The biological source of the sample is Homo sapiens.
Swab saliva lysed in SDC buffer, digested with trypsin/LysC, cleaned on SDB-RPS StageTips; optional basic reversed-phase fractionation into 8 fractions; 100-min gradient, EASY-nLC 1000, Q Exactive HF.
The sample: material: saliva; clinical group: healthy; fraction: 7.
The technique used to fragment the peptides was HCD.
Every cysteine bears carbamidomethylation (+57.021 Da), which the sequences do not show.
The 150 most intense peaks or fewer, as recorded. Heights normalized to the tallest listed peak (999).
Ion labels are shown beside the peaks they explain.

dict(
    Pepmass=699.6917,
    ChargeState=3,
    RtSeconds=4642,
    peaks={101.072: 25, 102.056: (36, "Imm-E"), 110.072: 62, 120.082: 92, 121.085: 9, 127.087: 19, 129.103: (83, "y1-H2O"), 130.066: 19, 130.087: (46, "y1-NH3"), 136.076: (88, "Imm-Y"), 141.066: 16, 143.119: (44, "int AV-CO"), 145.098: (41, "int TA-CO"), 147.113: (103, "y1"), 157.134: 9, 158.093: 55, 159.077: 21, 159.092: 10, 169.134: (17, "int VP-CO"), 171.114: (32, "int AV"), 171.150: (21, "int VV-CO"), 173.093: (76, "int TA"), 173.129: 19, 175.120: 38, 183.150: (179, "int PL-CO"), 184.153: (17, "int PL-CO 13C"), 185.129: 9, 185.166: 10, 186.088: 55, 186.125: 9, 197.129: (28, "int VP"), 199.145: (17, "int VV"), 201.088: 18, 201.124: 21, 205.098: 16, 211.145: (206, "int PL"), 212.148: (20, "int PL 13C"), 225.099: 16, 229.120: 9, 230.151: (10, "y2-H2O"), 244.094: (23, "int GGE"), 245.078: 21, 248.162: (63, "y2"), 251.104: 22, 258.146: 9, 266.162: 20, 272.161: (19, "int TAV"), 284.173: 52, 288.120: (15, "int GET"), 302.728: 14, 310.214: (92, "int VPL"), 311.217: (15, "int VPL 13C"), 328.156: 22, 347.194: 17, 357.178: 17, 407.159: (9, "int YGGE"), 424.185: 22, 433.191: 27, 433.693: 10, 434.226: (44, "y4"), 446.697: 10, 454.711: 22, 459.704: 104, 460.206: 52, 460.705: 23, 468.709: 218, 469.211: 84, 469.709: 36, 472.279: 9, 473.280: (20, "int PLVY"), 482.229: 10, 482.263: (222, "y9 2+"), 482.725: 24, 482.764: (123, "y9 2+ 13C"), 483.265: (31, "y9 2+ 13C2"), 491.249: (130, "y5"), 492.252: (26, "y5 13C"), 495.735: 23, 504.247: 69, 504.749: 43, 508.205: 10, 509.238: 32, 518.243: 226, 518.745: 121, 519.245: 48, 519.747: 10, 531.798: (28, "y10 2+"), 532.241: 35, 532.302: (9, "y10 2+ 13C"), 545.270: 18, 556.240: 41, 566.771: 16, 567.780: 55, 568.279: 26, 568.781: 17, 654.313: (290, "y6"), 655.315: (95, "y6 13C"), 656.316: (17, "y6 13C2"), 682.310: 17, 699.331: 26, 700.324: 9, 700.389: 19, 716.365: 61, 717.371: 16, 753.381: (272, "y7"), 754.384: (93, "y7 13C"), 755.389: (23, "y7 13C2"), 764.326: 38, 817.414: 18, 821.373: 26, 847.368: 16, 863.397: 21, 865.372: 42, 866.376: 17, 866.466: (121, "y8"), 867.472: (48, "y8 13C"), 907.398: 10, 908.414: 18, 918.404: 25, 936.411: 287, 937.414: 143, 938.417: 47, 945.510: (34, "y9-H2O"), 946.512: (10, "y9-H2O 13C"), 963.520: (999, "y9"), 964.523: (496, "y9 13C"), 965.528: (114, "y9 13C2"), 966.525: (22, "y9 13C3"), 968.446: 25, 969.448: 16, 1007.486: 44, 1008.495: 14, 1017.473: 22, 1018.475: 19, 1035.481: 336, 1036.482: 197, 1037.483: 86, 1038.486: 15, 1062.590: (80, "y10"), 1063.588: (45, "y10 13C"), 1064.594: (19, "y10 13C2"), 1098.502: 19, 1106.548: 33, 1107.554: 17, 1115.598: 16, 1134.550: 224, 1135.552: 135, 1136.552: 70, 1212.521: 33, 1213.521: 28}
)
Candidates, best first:
* (+42.01)-RNKCYTAVVPLVYGGETK [90%]
Chemical formula: C93H149N25O28S
Theoretical neutral mass: 2096.0725 Da
Error: -9.1 ppm
From protein: Immunoglobulin J chain (JCHAIN, P01591)
Protein positions: 128-145
Species: Homo sapiens
Neutral mass: 2096.053 Da
Order not shown by the fragments: R1-V8, G15-E16